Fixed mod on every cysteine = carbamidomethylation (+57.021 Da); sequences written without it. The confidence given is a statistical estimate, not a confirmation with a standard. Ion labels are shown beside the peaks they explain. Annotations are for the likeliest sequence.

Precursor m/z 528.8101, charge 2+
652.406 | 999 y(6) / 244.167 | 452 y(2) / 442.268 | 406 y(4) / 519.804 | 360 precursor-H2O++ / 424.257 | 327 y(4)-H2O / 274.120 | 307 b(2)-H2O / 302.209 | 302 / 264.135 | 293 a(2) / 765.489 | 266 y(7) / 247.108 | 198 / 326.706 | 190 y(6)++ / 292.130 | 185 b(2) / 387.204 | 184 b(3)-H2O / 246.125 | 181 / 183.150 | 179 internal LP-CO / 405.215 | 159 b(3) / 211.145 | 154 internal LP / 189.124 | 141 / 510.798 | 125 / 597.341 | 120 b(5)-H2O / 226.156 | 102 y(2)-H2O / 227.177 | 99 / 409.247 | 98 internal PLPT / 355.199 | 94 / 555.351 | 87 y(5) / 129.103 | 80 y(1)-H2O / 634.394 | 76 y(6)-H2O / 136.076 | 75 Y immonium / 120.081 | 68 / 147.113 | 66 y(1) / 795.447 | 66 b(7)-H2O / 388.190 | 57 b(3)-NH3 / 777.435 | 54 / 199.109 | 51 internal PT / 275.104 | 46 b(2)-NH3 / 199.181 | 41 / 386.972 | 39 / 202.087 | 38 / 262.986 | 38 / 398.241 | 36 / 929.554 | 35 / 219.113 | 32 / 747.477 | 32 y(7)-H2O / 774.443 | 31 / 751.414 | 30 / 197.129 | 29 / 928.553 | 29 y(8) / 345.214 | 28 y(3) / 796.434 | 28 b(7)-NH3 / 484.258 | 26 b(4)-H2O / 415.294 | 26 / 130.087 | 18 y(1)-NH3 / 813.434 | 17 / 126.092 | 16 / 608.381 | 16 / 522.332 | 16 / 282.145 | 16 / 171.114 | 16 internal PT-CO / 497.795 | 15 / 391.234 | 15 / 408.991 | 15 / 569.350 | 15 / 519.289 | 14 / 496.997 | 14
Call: QYLPLPTPK [99%]
Modifications: none
Calculated monoisotopic mass: 1055.6015 Da
Protein's organism: Homo sapiens
Measured neutral mass: 1055.606 Da
Stretches of unproven order: none

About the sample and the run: The biological material was derived from Homo sapiens. Acquired with HCD fragmentation.